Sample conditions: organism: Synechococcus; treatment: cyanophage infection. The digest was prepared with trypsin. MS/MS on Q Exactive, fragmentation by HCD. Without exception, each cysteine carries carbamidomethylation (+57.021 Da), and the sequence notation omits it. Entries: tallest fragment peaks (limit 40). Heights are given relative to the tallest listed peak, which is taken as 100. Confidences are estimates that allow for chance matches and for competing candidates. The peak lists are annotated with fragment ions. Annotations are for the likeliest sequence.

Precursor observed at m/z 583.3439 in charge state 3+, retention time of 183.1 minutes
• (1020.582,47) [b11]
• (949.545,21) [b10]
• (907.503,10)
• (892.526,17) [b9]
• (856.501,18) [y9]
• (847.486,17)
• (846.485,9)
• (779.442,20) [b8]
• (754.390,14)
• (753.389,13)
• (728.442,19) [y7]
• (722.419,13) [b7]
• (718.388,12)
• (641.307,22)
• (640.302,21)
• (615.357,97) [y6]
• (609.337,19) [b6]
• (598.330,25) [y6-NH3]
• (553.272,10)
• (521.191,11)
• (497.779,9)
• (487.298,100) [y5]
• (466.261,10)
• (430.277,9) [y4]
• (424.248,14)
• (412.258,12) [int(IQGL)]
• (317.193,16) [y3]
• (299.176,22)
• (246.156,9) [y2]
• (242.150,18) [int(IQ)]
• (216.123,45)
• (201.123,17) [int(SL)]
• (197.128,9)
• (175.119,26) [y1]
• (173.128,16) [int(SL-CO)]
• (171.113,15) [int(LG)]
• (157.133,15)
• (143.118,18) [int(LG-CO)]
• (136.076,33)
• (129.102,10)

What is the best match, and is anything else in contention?
TSLGHIIGIGAIQGLAAR [very high, 99%]

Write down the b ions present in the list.
b6, b7, b8, b9, b10 and b11.

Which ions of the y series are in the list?
y1, y2, y3, y4, y5, y6, y7 and y9.